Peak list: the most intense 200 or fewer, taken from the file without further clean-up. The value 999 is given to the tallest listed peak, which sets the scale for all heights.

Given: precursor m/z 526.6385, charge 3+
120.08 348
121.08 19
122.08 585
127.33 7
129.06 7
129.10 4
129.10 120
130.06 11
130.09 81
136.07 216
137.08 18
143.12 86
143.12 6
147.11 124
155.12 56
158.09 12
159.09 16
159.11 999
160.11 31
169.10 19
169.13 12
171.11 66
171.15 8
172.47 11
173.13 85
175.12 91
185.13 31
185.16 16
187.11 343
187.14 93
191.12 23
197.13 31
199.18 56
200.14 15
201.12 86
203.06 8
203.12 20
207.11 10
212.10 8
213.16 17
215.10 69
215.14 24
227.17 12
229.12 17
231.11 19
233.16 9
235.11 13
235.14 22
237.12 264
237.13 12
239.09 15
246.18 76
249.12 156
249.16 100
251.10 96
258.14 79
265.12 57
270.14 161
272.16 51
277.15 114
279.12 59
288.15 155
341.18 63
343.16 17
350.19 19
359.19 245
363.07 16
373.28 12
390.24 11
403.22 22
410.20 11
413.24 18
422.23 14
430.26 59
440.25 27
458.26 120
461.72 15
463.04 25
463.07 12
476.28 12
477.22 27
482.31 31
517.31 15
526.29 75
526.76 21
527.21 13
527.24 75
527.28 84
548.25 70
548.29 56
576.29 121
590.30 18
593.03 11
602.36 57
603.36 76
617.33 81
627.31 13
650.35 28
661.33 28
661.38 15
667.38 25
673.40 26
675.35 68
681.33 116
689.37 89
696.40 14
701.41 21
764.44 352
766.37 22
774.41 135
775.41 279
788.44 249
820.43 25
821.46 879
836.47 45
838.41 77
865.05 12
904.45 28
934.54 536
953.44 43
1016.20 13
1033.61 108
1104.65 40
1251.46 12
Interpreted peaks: 129.10 (y1-H2O) | 130.09 (y1-NH3) | 147.11 (y1) | 159.11 (a2) | 160.11 (a2+i) | 169.10 (b2-H2O) | 173.13 (y3(2+)) | 187.11 (b2) | 246.18 (y2) | 270.14 (int. SSL-H2O) | 272.16 (int. SLA) | 288.15 (int. SSL) | 343.16 (b4-H2O) | 359.19 (int. SSLA) | 482.31 (y4) | 517.31 (y10(2+)) | 617.33 (b13(2+)) | 667.38 (y6) | 696.40 (y14(2+)) | 764.44 (y7) | 821.46 (y8) | 934.54 (y9) | 1033.61 (y10) | 1104.65 (y11)
Peptide: SVSSLAVIGPNAHVVK
Posterior probability: 99%
Lower-ranked matches: none found
Elemental formula: C70H120N20O21
Calculated monoisotopic mass: 1576.8937 Da
Precursor mass error: -0.0 ppm
Share of listed intensity explained: 45%
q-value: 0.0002
Measured neutral mass: 1576.894 Da
Order taken from the database: S1-V2, S3-L5, N11-A12

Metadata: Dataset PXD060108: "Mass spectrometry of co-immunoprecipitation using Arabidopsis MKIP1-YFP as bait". The specimen is from Arabidopsis thaliana. The peptides result from digestion with trypsin. Spectrometer: Q Exactive. Where isotope peaks gave a fragment's charge, it was converted to its singly charged m/z.